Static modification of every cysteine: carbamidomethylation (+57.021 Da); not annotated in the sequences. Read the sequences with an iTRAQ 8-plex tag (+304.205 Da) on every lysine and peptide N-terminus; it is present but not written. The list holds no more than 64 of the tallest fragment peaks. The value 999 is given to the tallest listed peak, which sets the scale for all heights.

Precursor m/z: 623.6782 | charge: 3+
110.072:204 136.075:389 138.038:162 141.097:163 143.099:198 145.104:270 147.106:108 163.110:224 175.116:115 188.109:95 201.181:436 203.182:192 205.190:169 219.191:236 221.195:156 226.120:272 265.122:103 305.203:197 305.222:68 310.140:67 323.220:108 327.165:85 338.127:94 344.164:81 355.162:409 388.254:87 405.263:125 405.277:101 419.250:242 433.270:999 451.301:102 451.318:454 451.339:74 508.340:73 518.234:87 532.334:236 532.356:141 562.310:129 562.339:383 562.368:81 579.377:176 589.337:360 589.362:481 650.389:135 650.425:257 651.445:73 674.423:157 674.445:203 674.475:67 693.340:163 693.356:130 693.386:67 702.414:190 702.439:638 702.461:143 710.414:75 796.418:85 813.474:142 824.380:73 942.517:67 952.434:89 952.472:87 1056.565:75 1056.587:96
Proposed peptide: QVGLPQEYAQK (confident)
Modified residues: only the fixed ones
Intensity explained: 42%
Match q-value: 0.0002
Neutral mass: 1868.013 Da
Fragment assignments: 136.08 [immonium Y], 355.16 [int. PQE], 405.28 [a1], 433.27 [b1], 451.32 [y1], 532.33 [b2], 562.34 [y2-17], 579.38 [y2], 589.36 [b3], 650.43 [y3], 674.45 [a4], 702.44 [b4], 813.47 [y4], 942.52 [y5], 1056.59 [b7]

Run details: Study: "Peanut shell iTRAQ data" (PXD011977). Sample origin: Arachis hypogaea. Experimental condition: run type: fraction series; material: shell; extract: high-pH reversed-phase peptide fraction; itraq channels: mixed treatment conditions. Digestion protease: trypsin. Acquisition was done on TripleTOF 5600.